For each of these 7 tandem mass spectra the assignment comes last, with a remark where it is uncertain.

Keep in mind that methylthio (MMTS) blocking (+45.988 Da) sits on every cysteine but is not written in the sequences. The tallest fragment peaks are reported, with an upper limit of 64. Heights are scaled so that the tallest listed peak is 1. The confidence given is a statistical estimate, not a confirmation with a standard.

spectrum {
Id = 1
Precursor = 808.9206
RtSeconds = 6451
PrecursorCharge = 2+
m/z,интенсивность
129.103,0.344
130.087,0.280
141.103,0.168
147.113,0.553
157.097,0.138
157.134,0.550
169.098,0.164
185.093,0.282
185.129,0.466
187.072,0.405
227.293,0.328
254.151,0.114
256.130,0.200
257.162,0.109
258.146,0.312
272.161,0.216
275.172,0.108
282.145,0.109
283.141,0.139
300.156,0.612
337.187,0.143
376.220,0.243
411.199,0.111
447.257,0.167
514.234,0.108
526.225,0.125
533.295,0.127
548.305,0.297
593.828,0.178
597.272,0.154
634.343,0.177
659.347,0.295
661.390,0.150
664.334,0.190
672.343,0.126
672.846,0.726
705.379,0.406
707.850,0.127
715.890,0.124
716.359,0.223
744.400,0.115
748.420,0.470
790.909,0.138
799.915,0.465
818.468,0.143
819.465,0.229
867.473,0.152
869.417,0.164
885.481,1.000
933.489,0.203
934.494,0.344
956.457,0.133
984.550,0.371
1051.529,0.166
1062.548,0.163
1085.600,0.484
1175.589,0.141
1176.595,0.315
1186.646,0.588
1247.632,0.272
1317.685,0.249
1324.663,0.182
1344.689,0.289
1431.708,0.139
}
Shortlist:
1) EGLMTTVHSITATQK (99%)
Marked peaks: 885.48 = y8, 300.16 = b3, 1186.65 = y11, 147.11 = y1, 1085.60 = y10, 748.42 = y7, 799.92 = precursor-H2O++, 187.07 = b2, 984.55 = y9, 129.10 = y1-H2O, 258.15 = y2-NH3, 548.31 = y5, 659.35 = y12++, 130.09 = y1-NH3, 1317.69 = y12, 376.22 = y3, 272.16 = a3, 1324.66 = b13-H2O, 593.83 = y11++, 447.26 = y4, 1051.53 = b10-H2O, 869.42 = b8, 867.47 = y8-H2O, 661.39 = y6, 956.46 = b9, 715.89 = y13++, 744.40 = y14++, 282.15 = b3-H2O, 257.16 = y2-H2O, 514.23 = b5-H2O, 275.17 = y2

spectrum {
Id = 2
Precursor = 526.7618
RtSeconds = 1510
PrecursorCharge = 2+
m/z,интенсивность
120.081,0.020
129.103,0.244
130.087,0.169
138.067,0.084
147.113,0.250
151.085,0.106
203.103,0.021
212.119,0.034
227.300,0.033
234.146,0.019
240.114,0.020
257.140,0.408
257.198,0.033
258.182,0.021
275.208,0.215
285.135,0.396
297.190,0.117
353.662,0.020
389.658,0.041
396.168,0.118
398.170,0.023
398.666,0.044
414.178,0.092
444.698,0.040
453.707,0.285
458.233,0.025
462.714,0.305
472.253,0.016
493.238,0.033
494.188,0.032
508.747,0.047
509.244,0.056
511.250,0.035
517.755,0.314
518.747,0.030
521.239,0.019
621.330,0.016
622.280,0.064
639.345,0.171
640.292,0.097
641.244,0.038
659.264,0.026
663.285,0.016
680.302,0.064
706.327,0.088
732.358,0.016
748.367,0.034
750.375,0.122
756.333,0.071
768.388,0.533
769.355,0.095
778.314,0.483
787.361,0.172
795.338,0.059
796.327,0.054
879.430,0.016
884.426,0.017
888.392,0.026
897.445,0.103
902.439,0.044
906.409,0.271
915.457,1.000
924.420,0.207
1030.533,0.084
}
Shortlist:
1) HFEIGGDKK and a sodium ion in place of a proton (+21.982 Da), position not fixed by the fragments (90%)
Marked peaks: 915.46 = y8, 768.39 = y7, 778.31 = b7, 257.14 = a2, 285.14 = b2, 517.76 = precursor-H2O++, 453.71 = b8++, 906.41 = b8, 147.11 = y1, 129.10 = y1-H2O, 275.21 = y2, 639.35 = y6, 130.09 = y1-NH3, 750.38 = y7-H2O, 396.17 = b3-H2O, 897.45 = y8-H2O, 414.18 = b3, 389.66 = b7++, 444.70 = b8-H2O++, 257.20 = y2-H2O, 888.39 = b8-H2O, 458.23 = y8++, 258.18 = y2-NH3, 120.08 = F immonium, 621.33 = y6-H2O

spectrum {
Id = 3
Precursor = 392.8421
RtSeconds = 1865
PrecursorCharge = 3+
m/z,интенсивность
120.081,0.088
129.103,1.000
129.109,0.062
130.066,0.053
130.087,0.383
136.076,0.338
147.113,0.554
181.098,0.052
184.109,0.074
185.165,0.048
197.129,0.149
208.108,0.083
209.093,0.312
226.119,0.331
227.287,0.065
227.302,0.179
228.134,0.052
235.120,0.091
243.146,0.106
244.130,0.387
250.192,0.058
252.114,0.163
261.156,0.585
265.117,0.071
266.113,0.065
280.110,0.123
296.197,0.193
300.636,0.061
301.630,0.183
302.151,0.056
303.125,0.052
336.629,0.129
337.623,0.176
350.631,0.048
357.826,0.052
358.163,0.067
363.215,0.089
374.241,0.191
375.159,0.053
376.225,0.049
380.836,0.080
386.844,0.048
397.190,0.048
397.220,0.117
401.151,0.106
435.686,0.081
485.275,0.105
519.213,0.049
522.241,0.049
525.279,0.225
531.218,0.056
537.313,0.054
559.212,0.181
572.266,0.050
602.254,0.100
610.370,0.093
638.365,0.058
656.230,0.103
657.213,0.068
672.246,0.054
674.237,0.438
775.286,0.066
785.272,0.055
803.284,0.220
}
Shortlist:
1) NKYEDEINK + an aluminium ion in place of three protons (+23.958 Da) (site open) (90%)
Marked peaks: 129.10 = y1-H2O, 261.16 = y2, 147.11 = y1, 674.24 = b5, 244.13 = y2-NH3, 130.09 = y1-NH3, 136.08 = Y immonium, 226.12 = b2-NH3, 803.28 = b6, 374.24 = y3, 559.21 = b4, 337.62 = b5++, 280.11 = b4++, 243.15 = b2, 485.28 = y4-H2O, 656.23 = b5-H2O, 657.21 = b5-NH3, 358.16 = internal-DEI, 775.29 = a6, 531.22 = a4, 785.27 = b6-H2O, 228.13 = internal-IN, 386.84 = precursor-H2O+++

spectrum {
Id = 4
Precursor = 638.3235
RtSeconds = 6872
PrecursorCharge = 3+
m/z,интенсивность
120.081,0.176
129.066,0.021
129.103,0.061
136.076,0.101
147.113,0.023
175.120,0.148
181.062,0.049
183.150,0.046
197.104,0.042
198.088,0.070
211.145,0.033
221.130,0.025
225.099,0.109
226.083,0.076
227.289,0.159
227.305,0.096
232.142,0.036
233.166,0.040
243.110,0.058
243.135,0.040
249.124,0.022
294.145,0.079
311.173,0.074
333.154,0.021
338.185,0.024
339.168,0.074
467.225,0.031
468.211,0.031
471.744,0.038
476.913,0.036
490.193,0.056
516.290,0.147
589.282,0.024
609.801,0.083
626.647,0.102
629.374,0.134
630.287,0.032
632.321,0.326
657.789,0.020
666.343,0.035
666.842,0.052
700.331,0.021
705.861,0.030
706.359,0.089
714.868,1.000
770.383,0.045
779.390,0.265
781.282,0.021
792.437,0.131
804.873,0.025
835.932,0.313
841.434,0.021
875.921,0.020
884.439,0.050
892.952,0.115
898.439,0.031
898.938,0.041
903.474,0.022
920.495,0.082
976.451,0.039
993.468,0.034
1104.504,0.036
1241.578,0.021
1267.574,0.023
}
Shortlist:
1) QNLEPLFEQYINNLR with a sodium ion in place of a proton (+21.982 Da); the site is not settled (90%)
Marked peaks: 714.87 = y11++, 632.32 = precursor-H2O+++, 835.93 = y13++, 779.39 = y12++, 120.08 = F immonium, 175.12 = y1, 516.29 = y4, 629.37 = y5, 792.44 = y6, 892.95 = y14++, 225.10 = b2-H2O, 136.08 = Y immonium, 706.36 = y11-NH3++, 609.80 = y9++, 920.50 = y7, 226.08 = b2-NH3, 339.17 = b3-NH3, 243.11 = b2, 666.84 = y10++ isotope, 884.44 = y14-NH3++, 183.15 = internal-PL-CO, 770.38 = y12-H2O++, 243.14 = internal-LE, 976.45 = b8-NH3, 1104.50 = b9-NH3, 666.34 = y10++, 993.47 = b8, 211.15 = internal-PL, 468.21 = b4-NH3, 467.23 = b4-H2O, 705.86 = y11-H2O++, 338.19 = b3-H2O, 1267.57 = b10-NH3, 903.47 = y7-NH3

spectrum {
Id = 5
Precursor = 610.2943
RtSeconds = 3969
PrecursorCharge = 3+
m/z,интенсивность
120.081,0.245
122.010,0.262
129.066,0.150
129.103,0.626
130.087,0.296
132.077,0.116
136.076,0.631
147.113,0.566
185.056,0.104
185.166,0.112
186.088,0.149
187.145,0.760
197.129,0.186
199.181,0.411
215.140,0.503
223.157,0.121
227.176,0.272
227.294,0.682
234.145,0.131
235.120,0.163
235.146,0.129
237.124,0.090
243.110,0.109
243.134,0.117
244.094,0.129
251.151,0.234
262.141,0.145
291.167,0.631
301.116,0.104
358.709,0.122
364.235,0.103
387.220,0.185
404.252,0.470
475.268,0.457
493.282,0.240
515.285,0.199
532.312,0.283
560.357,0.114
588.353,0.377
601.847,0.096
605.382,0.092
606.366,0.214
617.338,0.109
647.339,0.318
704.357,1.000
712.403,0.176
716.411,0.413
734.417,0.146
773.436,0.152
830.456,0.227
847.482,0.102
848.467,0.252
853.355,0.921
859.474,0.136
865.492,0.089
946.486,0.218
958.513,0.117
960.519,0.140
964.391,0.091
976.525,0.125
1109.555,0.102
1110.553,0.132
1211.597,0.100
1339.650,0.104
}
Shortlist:
1) EILHIQGGQCGN[Deamidated]QIGSK (95%)
Marked peaks: 704.36 = y7, 853.36 = y8, 291.17 = y3, 129.10 = y1-H2O, 147.11 = y1, 215.14 = a2, 404.25 = y4, 475.27 = b4-H2O, 716.41 = b6-H2O, 199.18 = internal-IL-CO, 588.35 = b5-H2O, 647.34 = y6, 130.09 = y1-NH3, 532.31 = y5, 227.18 = internal-IL, 848.47 = b8, 493.28 = b4, 251.15 = internal-LH, 830.46 = b8-H2O, 606.37 = b5, 515.29 = y5-NH3, 387.22 = y4-NH3, 773.44 = b7-H2O, 186.09 = internal-QG, 734.42 = b6, 234.15 = y2, 244.09 = internal-N[Deamidated]Q, 976.53 = b9, 358.71 = b6-H2O++, 223.16 = internal-LH-CO, 243.13 = b2, 958.51 = b9-H2O, 243.11 = internal-QGG, 301.12 = internal-GN[Deamidated]Q, 364.24 = internal-ILH, 964.39 = y9-NH3

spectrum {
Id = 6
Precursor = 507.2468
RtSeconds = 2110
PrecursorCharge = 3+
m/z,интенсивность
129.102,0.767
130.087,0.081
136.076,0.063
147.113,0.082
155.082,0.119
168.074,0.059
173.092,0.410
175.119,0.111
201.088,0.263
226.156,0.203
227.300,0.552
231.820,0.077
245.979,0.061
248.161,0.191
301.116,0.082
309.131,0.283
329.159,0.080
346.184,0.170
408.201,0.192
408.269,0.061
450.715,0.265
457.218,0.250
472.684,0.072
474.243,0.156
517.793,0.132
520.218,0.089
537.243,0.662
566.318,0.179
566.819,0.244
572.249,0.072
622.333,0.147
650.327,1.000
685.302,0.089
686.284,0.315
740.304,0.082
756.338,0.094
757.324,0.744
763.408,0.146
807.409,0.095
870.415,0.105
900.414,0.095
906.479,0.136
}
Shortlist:
1) NGHVEIIAN[Ammonia-loss]DQGNR (60%)
2) NGHVEIIANDQ[Ammonia-loss]GNR (10%)
Marked peaks, taking the likeliest candidate: 650.33 = b6, 757.32 = y7, 537.24 = b5, 686.28 = y6, 309.13 = b3, 457.22 = y4-NH3, 408.20 = b4, 346.18 = y3, 474.24 = y4, 622.33 = a6, 763.41 = b7, 175.12 = y1, 870.42 = y8, 520.22 = b5-NH3, 301.12 = internal-DQG, 740.30 = y7-NH3, 329.16 = y3-NH3, 572.25 = y5-NH3

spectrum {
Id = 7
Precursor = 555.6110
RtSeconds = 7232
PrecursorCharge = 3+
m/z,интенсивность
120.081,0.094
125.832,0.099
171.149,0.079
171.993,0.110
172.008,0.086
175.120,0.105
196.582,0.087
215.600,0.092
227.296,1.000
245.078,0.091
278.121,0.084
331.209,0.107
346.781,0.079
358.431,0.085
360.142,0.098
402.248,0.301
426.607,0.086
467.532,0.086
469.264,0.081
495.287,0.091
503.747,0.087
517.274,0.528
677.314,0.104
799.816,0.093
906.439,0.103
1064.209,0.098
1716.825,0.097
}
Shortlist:
1) APCIVFIDEIDAVGR picked at isotope +1 (90%)
Marked peaks: 517.27 = y5, 402.25 = y4, 331.21 = y3, 175.12 = y1, 677.31 = b6, 360.14 = internal-PCI, 120.08 = F immonium

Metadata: The material is from Arabidopsis thaliana. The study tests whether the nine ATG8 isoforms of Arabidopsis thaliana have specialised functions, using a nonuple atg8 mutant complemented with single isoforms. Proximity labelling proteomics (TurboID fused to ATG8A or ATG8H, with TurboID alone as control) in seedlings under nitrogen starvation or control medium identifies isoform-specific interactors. Proteolysis: trypsin. Spectra were recorded on Orbitrap Exploris 480 using HCD fragmentation.